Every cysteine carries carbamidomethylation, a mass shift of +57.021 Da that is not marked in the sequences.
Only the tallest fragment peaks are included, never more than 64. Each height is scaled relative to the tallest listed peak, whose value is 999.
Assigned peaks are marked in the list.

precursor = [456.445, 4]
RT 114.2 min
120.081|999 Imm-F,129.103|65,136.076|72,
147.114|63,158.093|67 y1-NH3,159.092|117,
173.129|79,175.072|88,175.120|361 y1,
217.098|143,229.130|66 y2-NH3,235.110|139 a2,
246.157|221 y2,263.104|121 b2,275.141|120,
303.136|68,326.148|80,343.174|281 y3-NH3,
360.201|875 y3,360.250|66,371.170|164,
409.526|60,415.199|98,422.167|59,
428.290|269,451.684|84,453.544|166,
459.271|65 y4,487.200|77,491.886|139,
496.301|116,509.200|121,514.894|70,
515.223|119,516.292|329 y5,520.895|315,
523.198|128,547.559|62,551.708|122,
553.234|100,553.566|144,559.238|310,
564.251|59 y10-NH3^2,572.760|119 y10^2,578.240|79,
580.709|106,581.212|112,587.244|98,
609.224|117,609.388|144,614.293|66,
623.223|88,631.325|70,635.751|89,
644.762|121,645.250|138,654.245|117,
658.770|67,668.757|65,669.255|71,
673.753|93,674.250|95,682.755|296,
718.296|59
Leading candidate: FDSDDVTVQFDGVNAR + a calcium ion in place of two protons (+37.947 Da) (site open), 90%
From protein: Vitellogenin-6 (vit-6, P18948)
Position in protein: 1449-1464
Taxon: Caenorhabditis elegans
Measured neutral mass: 1821.751 Da

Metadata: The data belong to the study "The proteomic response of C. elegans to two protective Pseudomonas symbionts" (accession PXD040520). The sample was prepared from Caenorhabditis elegans. The study asks how two protective Pseudomonas isolates from the natural C. elegans microbiota change the host proteome. Wild-type worms were raised on peptone-free medium plates with lawns of P. lurida MYb11, P. fluorescens MYb115 or the control E. coli OP50, and were harvested as young adults, with four biological replicates per diet. The sample: material: whole body; genotype: wild type; treatment: Pseudomonas lurida MYb11; time: 12 h post L4 (young adult); medium: peptone-free medium plates. Cleaved with trypsin. For these measurements the instrument was Orbitrap Fusion Lumos and fragmentation was done by HCD.